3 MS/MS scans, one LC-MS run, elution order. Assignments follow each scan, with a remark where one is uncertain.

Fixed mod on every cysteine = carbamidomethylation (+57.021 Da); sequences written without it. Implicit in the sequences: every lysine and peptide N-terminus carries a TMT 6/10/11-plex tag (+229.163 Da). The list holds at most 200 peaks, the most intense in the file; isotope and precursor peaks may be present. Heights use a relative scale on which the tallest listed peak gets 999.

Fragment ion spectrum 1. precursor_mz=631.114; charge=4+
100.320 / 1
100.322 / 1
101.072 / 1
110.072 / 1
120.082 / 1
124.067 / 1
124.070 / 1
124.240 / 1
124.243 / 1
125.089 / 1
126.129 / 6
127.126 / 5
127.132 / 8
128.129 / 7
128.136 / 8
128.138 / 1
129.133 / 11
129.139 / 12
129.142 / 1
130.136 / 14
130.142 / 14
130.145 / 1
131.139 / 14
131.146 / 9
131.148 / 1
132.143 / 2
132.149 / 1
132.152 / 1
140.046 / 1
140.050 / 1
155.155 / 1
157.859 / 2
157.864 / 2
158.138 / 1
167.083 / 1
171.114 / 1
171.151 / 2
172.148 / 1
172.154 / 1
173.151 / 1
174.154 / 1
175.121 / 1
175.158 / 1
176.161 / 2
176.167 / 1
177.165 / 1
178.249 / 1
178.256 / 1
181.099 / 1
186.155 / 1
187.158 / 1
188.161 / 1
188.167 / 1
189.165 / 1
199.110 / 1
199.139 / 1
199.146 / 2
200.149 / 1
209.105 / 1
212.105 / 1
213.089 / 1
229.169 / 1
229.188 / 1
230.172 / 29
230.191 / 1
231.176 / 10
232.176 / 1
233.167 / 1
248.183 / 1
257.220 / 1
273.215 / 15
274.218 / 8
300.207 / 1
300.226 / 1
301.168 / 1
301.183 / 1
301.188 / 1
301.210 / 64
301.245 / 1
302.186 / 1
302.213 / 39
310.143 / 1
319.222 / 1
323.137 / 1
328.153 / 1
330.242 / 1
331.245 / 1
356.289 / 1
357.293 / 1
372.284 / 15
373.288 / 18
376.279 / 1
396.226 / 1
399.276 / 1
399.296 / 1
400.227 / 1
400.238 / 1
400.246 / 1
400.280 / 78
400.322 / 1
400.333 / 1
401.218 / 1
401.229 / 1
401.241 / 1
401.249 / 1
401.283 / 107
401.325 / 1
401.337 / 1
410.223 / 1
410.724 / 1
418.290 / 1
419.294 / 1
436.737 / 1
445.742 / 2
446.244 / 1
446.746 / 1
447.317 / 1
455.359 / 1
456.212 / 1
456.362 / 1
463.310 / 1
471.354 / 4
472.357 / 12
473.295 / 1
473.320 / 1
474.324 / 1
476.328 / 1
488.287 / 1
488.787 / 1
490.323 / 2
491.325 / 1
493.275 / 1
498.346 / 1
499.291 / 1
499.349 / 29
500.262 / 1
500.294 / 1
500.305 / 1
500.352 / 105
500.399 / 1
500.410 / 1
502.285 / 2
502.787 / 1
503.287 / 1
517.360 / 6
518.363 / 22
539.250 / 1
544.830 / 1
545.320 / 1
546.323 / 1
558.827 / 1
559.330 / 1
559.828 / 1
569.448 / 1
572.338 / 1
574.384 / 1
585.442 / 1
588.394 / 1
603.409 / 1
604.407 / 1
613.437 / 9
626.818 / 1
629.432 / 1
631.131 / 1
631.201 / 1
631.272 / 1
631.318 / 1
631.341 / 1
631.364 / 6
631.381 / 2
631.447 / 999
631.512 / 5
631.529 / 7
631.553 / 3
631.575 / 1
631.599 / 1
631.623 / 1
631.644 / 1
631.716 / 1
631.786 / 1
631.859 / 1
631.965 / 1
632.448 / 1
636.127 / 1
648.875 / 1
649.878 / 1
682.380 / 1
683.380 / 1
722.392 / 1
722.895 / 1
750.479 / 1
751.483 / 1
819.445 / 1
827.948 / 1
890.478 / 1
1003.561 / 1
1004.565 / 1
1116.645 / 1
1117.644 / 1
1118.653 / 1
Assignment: VTDHHAIIPTEQTVFLNK
Reliability: 60%
Also possible: other - 40%
Assigned peaks:
ion	m/z
y1	376.279
y2	490.323
y3	603.409
y4	750.479
b3	545.320
b4	682.380
b5	819.445
b5²⁺	410.223
b6	890.478
b6²⁺	445.742
b7	1003.561
b7²⁺	502.285
b8	1116.645
b8²⁺	558.827
b11²⁺	722.392
y2-NH3	473.295
b5-H2O²⁺	401.218
b6-H2O²⁺	436.737
b7-H2O²⁺	493.275
b10-H2O²⁺	648.875
b13-H2O²⁺	827.948
a1	301.245
immonium Q	101.072
immonium H	110.072
immonium F	120.082
tag ion	230.172
reporter ion	126.129
reporter ion	127.126
reporter ion	127.132
reporter ion	128.129
reporter ion	128.136
reporter ion	128.138
reporter ion	129.133
reporter ion	129.139
reporter ion	129.142
reporter ion	130.136
reporter ion	130.142
reporter ion	130.145
reporter ion	131.139
reporter ion	131.146
reporter ion	131.148
reporter ion M+1	132.143
reporter ion M+1	132.149
tag ion M+1	231.176
b5²⁺ M+1	410.724
b6²⁺ M+1	446.244
b6²⁺ M+2	446.746
y2 M+1	491.325
b7²⁺ M+1	502.787
b7²⁺ M+2	503.287
b3 M+1	546.323
b8²⁺ M+1	559.330
b8²⁺ M+2	559.828
y3 M+1	604.407
b4 M+1	683.380
b11²⁺ M+1	722.895
y4 M+1	751.483
b7 M+1	1004.565
b8 M+1	1117.644
b8 M+2	1118.653

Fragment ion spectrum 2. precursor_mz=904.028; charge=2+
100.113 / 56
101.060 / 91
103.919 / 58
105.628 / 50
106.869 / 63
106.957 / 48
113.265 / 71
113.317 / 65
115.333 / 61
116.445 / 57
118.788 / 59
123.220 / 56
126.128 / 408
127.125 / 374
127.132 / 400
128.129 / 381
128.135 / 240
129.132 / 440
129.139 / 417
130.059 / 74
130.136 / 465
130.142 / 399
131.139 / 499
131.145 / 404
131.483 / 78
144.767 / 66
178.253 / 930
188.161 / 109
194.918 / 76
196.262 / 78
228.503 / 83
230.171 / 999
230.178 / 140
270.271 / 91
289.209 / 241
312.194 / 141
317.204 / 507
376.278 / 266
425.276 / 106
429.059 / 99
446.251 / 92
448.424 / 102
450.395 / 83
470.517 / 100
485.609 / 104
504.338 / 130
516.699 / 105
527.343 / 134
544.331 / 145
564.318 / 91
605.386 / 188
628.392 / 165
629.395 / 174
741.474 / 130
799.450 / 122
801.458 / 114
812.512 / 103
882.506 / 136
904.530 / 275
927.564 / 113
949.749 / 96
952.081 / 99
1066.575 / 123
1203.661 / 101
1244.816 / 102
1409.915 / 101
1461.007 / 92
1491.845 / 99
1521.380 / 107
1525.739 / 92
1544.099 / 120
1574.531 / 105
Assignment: SPLTLANEFTQK
Reliability: 99%
Also possible: -
Share of listed intensity explained: 59%
Backbone bonds with an ion: 8 of 11
From protein: Circadian input-output histidine kinase CikA (Dhaf_4541, B8FWP4)
Residues the ladder does not order: P2-L3, N7-F9
Assigned peaks:
ion	m/z
y1	376.278
y2	504.338
y3	605.386
y7	1066.575
b1	317.204
b3	527.343
b4	628.392
b5	741.474
b6	812.512
a1	289.209
PLT internal	312.194
PLTL internal	425.276
tag ion	230.171
reporter ion	126.128
reporter ion	127.125
reporter ion	127.132
reporter ion	128.129
reporter ion	128.135
reporter ion	129.132
reporter ion	129.139
reporter ion	130.136
reporter ion	130.142
reporter ion	131.139
reporter ion	131.145

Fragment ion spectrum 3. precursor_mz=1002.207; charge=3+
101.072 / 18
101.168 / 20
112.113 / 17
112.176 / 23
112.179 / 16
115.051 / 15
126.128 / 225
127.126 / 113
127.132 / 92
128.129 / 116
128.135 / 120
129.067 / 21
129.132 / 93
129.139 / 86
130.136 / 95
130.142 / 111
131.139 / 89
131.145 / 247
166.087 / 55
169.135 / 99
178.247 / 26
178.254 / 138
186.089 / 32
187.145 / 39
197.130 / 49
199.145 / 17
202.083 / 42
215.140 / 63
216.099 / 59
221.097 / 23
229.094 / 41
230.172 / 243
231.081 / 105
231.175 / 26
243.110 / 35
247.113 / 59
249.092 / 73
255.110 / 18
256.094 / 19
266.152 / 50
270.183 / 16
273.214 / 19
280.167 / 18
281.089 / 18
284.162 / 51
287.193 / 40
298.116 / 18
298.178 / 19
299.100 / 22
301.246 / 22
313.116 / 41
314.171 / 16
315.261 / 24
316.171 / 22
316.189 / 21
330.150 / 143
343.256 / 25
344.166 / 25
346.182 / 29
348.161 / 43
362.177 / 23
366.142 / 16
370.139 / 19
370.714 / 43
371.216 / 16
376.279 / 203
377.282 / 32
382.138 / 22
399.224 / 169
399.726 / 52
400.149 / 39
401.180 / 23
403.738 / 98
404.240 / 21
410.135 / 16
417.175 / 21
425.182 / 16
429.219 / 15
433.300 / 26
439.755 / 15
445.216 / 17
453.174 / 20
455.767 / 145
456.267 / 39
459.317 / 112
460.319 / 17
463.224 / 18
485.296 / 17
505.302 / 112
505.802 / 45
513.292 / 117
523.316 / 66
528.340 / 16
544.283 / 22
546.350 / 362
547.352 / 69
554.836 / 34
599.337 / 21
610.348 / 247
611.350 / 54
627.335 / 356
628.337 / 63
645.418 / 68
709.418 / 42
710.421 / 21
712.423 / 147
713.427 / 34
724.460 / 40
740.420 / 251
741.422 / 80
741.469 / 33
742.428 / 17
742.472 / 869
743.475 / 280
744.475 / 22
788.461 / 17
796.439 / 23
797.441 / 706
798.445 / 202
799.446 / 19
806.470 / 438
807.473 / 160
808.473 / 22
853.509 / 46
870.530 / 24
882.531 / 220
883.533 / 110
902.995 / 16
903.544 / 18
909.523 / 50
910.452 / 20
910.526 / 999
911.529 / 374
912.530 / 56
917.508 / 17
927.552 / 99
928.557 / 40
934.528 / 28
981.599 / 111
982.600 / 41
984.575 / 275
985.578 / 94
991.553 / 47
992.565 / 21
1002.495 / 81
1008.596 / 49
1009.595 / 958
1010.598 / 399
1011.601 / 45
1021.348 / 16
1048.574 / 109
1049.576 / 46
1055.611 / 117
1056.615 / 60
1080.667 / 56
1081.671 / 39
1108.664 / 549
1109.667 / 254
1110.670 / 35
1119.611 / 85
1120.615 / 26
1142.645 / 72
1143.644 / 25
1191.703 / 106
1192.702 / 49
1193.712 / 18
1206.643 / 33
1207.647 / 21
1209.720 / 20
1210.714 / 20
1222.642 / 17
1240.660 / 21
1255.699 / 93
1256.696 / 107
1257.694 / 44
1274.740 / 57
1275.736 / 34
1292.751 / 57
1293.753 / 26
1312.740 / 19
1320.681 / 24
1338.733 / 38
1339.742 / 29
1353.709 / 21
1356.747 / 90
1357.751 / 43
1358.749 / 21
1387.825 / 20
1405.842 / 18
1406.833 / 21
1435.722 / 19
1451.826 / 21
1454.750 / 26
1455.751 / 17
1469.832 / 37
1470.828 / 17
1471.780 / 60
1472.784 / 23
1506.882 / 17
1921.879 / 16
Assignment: GPENIGLVVM[Oxidation]TITNNSAGGQPVSM[Oxidation]K
Reliability: 99%
Also possible: -
Share of listed intensity explained: 87%
Backbone bonds with an ion: 22 of 24
From protein: Tryptophanase (tnaA, Q24Q61)
Residues the ladder does not order: P2-E3, T13-N14
Assigned peaks:
ion	m/z
y1	376.279
y2	523.316
y3	610.348
y4	709.418
y5	806.470
y5²⁺	403.738
y6	934.528
y7	991.553
y8	1048.574
y9	1119.611
y10	1206.643
y11	1320.681
b1	287.193
b3	513.292
b4	627.335
b5	740.420
b6	797.441
b7	910.526
b8	1009.595
b9	1108.664
b10	1255.699
b11	1356.747
b12	1469.832
y2-CH4SO	459.317
y2-H2O	505.302
y3-CH4SO	546.350
y4-CH4SO	645.418
y5-CH4SO	742.472
y5-H2O	788.461
y6-CH4SO	870.530
y6-NH3	917.508
y7-CH4SO	927.552
y8-CH4SO	984.575
y9-CH4SO	1055.611
y10-CH4SO	1142.645
y11-CH4SO	1256.696
y13-CH4SO	1471.780
b10-CH4SO	1191.703
b11-CH4SO	1292.751
b11-H2O	1338.733
b12-CH4SO	1405.842
b12-H2O	1451.826
b13-CH4SO	1506.882
a3	485.296
a4	599.337
a5	712.423
a7	882.531
a8	981.599
a9	1080.667
GG internal	115.051
AG internal	129.067
PV-CO internal	169.135
GQ internal	186.089
TI-CO internal	187.145
PV internal	197.130
VV internal	199.145
NS internal	202.083
TI internal	215.140
TN internal	216.099
M[Oxidation]T-CO internal	221.097
NN internal	229.094
M[Oxidation]T-H2O internal	231.081
GGQ internal	243.110
VM[Oxidation] internal	247.113
M[Oxidation]T internal	249.092
PVS-H2O internal	266.152
GLV internal	270.183
PVS internal	284.162
TIT-H2O internal	298.178
TIT internal	316.189
VM[Oxidation]T-H2O internal	330.150
M[Oxidation]TI-H2O internal	344.166
VVM[Oxidation] internal	346.182
VM[Oxidation]T internal	348.161
M[Oxidation]TI internal	362.177
TNNS internal	417.175
M[Oxidation]TIT internal	463.224
immonium Q	101.072
tag ion	230.172
reporter ion	126.128
reporter ion	127.126
reporter ion	127.132
reporter ion	128.129
reporter ion	128.135
reporter ion	129.132
reporter ion	129.139
reporter ion	130.136
reporter ion	130.142
reporter ion	131.139
reporter ion	131.145
tag ion M+1	231.175
y1 M+1	377.282
y5²⁺ M+1	404.240
y2-CH4SO M+1	460.319
y3-CH4SO M+1	547.352
y3 M+1	611.350
b4 M+1	628.337
y4 M+1	710.421
a5 M+1	713.427
b5 M+1	741.422
b5 M+2	742.428
y5-CH4SO M+1	743.475
y5-CH4SO M+2	744.475
b6 M+1	798.445
b6 M+2	799.446
y5 M+1	807.473
y5 M+2	808.473
a7 M+1	883.533
b7 M+1	911.529
b7 M+2	912.530
y7-CH4SO M+1	928.557
a8 M+1	982.600
y8-CH4SO M+1	985.578
y7 M+1	992.565
b8 M+1	1010.598
b8 M+2	1011.601
y8 M+1	1049.576
y9-CH4SO M+1	1056.615
a9 M+1	1081.671
b9 M+1	1109.667
b9 M+2	1110.670
y9 M+1	1120.615
y10-CH4SO M+1	1143.644
b10-CH4SO M+1	1192.702
b10-CH4SO M+2	1193.712
y10 M+1	1207.647
y11-CH4SO M+1	1257.694
b11-CH4SO M+1	1293.753
b11-H2O M+1	1339.742
b11 M+1	1357.751
b11 M+2	1358.749
b12 M+1	1470.828
y13-CH4SO M+1	1472.784

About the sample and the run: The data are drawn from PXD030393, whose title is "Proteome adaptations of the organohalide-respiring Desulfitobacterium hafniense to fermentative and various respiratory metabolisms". Sample: Desulfitobacterium hafniense DCB-2. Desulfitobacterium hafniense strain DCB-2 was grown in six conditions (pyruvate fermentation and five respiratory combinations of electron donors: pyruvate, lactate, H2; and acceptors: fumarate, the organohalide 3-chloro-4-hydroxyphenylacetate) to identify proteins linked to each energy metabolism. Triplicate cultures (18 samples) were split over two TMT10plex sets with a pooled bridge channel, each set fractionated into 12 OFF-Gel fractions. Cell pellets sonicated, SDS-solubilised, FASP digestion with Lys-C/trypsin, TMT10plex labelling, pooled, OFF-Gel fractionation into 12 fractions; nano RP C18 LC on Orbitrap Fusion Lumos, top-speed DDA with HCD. Sample details: strain: DCB-2; material: cells; extract: OFF-Gel peptide fraction; fraction: 07. enzyme=trypsin. Spectra were recorded on Orbitrap Fusion Lumos using HCD fragmentation.